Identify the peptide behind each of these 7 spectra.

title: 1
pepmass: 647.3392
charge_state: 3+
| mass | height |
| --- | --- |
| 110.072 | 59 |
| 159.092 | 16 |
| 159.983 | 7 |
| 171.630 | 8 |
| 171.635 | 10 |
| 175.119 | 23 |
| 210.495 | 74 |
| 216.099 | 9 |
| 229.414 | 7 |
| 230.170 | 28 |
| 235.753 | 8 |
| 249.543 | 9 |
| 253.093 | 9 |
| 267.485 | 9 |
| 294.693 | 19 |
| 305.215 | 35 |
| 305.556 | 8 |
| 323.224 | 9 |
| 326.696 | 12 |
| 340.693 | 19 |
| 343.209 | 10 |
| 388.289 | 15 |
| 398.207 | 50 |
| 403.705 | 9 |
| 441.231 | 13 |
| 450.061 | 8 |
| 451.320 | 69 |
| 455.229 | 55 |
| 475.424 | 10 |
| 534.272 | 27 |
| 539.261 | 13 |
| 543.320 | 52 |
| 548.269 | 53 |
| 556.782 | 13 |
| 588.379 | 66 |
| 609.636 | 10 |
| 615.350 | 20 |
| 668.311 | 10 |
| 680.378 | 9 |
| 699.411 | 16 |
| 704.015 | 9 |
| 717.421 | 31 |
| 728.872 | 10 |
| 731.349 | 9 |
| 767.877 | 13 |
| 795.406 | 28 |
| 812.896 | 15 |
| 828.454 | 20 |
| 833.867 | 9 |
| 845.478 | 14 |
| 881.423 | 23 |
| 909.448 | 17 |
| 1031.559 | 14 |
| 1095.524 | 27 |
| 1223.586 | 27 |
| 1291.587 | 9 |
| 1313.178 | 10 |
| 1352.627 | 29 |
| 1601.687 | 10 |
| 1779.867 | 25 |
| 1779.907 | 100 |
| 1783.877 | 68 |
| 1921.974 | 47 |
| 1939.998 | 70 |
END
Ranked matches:
* [TMTpro]-THHDNWQEHK[TMTpro]: firm
Observed mass: 1938.996 Da
Peaks accounted for: {"110.072": "imm. H", "159.092": "imm. W", "253.093": "internal HD", "294.693": "y2++", "305.215": "intact tag", "340.693": "b3++", "398.207": "b4++", "451.320": "y1+", "455.229": "b5++", "539.261": "b6-H2O++", "543.320": "b2+", "548.269": "b6++", "588.379": "y2+", "668.311": "b8-NH3++", "680.378": "b3+", "699.411": "y3-H2O+", "717.421": "y3+", "767.877": "y9++", "795.406": "b4+", "828.454": "y4-NH3+", "845.478": "y4+", "909.448": "b5+", "1031.559": "y5+", "1095.524": "b6+", "1223.586": "b7+", "1352.627": "b8+", "1939.998": "parent+"}

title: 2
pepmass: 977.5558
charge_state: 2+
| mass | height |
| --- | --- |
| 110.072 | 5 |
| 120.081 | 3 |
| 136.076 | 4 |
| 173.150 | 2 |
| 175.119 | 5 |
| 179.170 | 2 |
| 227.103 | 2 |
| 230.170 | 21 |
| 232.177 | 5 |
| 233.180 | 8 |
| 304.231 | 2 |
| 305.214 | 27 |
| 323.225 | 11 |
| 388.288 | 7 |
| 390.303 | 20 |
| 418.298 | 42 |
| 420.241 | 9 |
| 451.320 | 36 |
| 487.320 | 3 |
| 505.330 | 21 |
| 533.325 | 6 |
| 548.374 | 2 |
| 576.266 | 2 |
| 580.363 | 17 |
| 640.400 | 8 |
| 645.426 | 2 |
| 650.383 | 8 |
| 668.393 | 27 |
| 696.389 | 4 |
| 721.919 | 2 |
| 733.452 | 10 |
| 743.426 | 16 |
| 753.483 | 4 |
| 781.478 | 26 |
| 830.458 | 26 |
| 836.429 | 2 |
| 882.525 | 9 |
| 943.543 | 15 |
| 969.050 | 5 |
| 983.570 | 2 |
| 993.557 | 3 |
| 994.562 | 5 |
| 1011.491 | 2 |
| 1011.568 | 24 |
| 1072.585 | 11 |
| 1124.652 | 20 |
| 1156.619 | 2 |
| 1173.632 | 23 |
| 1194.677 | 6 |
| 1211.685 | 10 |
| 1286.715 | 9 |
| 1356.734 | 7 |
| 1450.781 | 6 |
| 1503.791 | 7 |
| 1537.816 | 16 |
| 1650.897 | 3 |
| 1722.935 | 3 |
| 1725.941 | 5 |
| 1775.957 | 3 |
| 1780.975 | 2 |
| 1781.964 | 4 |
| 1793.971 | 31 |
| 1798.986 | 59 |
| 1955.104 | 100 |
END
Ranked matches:
* [TMTpro]-ISYITELSYEK[TMTpro]: firm
Observed mass: 1953.097 Da
Peaks accounted for: {"136.076": "imm. Y", "305.214": "intact tag", "390.303": "a1+", "418.298": "b1+", "451.320": "y1+", "487.320": "b2-H2O+", "505.330": "b2+", "580.363": "y2+", "640.400": "a3+", "650.383": "b3-H2O+", "668.393": "b3+", "743.426": "y3+", "753.483": "a4+", "781.478": "b4+", "830.458": "y4+", "882.525": "b5+", "943.543": "y5+", "969.050": "parent-NH3++", "983.570": "a6+", "993.557": "b6-H2O+", "1011.568": "b6+", "1072.585": "y6+", "1124.652": "b7+", "1173.632": "y7+", "1211.685": "b8+", "1286.715": "y8+", "1356.734": "b9-H2O+", "1503.791": "b10+"}

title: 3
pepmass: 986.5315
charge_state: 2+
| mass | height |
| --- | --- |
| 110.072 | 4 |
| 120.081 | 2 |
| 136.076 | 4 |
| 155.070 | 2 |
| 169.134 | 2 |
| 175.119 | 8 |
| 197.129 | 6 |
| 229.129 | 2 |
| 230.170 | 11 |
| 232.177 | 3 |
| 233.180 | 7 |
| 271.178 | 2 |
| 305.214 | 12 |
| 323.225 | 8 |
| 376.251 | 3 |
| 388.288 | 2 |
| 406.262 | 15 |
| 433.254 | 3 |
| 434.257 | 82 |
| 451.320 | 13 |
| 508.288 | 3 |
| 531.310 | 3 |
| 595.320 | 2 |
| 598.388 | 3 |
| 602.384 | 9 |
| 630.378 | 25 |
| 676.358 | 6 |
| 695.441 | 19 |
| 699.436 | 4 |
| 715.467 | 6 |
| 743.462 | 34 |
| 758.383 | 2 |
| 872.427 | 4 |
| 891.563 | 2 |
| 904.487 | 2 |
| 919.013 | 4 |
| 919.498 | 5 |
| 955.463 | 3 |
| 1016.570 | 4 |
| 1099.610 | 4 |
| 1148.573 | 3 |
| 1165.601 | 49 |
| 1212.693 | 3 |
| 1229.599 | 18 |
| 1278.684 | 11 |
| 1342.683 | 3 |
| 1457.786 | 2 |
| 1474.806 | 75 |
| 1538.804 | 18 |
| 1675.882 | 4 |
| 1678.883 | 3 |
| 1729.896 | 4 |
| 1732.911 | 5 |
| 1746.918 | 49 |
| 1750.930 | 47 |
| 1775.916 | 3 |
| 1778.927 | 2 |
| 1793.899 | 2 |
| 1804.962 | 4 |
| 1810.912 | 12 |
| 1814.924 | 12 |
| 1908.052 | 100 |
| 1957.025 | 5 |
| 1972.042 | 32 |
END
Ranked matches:
* [TMTpro]-EPVIPLM[Oxidation]NYSGYLR: firm
Observed mass: 1971.048 Da
Peaks accounted for: {"136.076": "imm. Y", "175.119": "y1+", "271.178": "y2-NH3+", "305.214": "intact tag", "406.262": "a1+", "433.254": "y3-H2O+", "434.257": "b1+", "508.288": "y4+", "531.310": "b2+", "595.320": "y5+", "602.384": "a3+", "630.378": "b3+", "715.467": "a4+", "743.462": "b4+", "758.383": "y6+", "872.427": "y7+", "955.463": "y8-CH4SO+", "1165.601": "y10-CH4SO+", "1229.599": "y10+", "1278.684": "y11-CH4SO+", "1342.683": "y11+", "1474.806": "y13-CH4SO+", "1538.804": "y13+", "1972.042": "parent+"}

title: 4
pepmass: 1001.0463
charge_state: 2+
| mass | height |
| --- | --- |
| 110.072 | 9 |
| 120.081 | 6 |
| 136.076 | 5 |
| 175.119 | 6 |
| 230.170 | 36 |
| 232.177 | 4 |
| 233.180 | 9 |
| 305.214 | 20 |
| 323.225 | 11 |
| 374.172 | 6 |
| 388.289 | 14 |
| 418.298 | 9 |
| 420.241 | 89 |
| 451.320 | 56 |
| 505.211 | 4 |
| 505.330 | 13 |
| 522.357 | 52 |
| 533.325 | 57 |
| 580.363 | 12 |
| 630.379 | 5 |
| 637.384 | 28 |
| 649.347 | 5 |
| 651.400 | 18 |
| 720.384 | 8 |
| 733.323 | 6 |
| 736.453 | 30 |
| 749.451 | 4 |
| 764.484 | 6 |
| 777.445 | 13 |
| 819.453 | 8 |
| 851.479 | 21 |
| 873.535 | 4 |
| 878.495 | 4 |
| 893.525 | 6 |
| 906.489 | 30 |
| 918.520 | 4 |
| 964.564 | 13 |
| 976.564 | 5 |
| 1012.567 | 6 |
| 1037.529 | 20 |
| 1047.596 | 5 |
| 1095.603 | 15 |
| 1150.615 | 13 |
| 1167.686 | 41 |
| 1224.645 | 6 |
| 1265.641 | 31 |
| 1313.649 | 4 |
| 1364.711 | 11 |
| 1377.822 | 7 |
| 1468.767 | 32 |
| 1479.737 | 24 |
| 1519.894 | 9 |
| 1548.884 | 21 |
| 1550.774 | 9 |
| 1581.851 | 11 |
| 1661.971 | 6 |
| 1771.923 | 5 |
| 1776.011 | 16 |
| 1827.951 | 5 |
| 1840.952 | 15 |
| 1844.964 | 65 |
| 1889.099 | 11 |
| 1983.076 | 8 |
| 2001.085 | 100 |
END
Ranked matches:
* [TMTpro]-DLPFEMLDVDAK[TMTpro]: firm
Observed mass: 2000.078 Da
Peaks accounted for: {"120.081": "imm. F", "305.214": "intact tag", "374.172": "internal PFE", "420.241": "b1+", "451.320": "y1+", "505.211": "internal PFEM", "505.330": "a2+", "522.357": "y2+", "533.325": "b2+", "630.379": "b3+", "637.384": "y3+", "733.323": "internal PFEMLD", "736.453": "y4+", "749.451": "a4+", "777.445": "b4+", "851.479": "y5+", "878.495": "a5+", "906.489": "b5+", "964.564": "y6+", "1037.529": "b6+", "1095.603": "y7+", "1150.615": "b7+", "1224.645": "y8+", "1265.641": "b8+", "1364.711": "b9+", "1468.767": "y10+", "1479.737": "b10+", "1550.774": "b11+", "1581.851": "y11+", "2001.085": "parent+"}

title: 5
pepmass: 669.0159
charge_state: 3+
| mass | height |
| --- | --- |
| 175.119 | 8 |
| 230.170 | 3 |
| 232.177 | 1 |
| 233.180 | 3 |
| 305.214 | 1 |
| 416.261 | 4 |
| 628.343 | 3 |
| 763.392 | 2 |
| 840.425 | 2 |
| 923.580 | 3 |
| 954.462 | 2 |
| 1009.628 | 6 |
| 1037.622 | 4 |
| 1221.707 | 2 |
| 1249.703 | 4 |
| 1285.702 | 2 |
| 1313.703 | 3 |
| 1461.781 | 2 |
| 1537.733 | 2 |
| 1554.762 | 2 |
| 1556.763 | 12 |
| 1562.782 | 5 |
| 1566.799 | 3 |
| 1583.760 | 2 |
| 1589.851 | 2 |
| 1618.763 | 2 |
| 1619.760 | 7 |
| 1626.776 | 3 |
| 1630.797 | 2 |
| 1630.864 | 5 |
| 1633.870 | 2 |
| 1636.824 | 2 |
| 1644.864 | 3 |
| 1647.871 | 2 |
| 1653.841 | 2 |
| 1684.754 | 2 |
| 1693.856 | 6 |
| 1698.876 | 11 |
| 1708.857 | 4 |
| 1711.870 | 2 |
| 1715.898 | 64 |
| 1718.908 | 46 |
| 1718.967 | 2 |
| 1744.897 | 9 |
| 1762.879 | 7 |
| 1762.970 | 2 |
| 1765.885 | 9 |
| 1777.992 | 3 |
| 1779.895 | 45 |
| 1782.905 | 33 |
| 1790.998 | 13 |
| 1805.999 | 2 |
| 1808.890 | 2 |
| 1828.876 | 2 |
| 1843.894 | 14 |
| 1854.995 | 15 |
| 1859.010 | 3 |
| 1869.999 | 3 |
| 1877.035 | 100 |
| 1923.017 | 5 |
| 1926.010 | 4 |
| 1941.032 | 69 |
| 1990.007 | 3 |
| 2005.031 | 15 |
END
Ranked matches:
* [TMTpro]-GK[TMTpro]ENM[Oxidation]EM[Oxidation]EQLR: good
Observed mass: 2004.026 Da
Peaks accounted for: {"175.119": "y1+", "305.214": "intact tag", "416.261": "y3+", "628.343": "y5-CH4SO+", "923.580": "b3+", "1009.628": "a4+", "1037.622": "b4+", "1249.703": "b6-CH4SO+", "1285.702": "a6+", "1313.703": "b6+", "1626.776": "y10-NH3+", "1653.841": "b9-CH4SO+", "2005.031": "parent+"}

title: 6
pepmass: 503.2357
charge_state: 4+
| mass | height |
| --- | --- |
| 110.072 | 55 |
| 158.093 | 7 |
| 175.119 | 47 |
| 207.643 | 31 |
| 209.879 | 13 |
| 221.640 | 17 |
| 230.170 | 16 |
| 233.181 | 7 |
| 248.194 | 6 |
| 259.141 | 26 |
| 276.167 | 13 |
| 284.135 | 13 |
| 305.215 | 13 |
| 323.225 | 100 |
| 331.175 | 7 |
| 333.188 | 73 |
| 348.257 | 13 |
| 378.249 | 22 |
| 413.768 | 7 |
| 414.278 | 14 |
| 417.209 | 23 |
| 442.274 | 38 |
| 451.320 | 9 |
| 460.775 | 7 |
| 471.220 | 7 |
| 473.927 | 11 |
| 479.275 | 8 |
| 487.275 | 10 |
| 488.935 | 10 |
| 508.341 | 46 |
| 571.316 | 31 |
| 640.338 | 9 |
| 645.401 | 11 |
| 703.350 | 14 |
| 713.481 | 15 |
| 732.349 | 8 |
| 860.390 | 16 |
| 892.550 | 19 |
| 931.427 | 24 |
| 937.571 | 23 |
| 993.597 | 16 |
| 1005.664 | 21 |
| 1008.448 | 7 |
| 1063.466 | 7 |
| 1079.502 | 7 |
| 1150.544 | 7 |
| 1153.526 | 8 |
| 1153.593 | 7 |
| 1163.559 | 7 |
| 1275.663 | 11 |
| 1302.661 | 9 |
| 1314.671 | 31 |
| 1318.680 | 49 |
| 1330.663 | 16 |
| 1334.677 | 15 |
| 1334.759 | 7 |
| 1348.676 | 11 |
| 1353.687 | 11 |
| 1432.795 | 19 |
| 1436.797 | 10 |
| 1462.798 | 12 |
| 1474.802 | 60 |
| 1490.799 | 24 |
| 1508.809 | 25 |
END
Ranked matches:
* [TMTpro]-HEC[Carbamidomethyl]EAC[Carbamidomethyl]NC[Carbamidomethyl]HGK[TMTpro]: firm
Observed mass: 2008.914 Da
Peaks accounted for: {"110.072": "imm. H", "221.640": "b1++", "305.215": "intact tag", "414.278": "a1+", "442.274": "b1+", "451.320": "y1+", "508.341": "y2+", "571.316": "b2+", "645.401": "y3+", "703.350": "a3+", "860.390": "b4+", "931.427": "b5+", "1079.502": "y6+", "1150.544": "y7+"}

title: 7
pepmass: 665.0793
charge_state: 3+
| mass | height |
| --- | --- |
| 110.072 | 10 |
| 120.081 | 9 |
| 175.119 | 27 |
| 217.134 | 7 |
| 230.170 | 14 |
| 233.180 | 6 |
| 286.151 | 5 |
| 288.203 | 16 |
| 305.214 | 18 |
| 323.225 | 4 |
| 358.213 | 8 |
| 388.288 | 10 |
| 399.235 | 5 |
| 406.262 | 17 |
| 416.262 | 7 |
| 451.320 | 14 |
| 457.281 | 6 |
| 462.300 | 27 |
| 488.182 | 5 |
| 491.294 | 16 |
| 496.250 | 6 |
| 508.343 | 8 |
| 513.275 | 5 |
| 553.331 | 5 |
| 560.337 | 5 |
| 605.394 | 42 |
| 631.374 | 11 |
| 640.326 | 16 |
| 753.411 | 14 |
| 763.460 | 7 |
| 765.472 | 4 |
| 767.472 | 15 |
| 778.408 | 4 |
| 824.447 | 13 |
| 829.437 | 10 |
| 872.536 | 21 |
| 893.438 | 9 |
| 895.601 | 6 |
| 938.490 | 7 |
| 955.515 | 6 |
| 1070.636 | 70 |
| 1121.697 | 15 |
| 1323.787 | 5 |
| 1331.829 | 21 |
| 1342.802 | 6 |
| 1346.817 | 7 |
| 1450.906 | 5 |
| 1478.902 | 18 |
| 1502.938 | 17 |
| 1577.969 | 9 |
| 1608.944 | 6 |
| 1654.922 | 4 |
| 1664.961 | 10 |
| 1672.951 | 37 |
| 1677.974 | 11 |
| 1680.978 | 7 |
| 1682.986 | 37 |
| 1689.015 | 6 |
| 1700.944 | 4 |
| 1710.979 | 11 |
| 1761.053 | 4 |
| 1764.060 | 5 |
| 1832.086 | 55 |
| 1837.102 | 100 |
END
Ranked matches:
* [TMTpro]-WK[TMTpro]PTPLFVIQR: firm
Observed mass: 1992.216 Da
Peaks accounted for: {"120.081": "imm. F", "175.119": "y1+", "286.151": "y2-NH3+", "305.214": "intact tag", "358.213": "internal PLF", "399.235": "y3-NH3+", "416.262": "y3+", "457.281": "internal PLFV", "462.300": "b2++", "491.294": "b1+", "872.536": "y7+", "895.601": "a2+", "1070.636": "y9+", "1121.697": "b4+", "1331.829": "b6+", "1450.906": "a7+", "1478.902": "b7+", "1502.938": "y10+", "1577.969": "b8+"}

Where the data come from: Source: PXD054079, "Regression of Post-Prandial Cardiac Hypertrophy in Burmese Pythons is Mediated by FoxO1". The biological material was derived from Python bivittatus. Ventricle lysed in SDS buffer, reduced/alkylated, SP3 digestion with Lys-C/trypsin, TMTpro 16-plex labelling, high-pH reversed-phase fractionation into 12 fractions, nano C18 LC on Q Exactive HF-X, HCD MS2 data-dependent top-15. Protease used: trypsin. Mass spectrometer: Q Exactive HF-X. Multiply charged fragments may be listed at their singly charged m/z, since the data were charge-deconvoluted.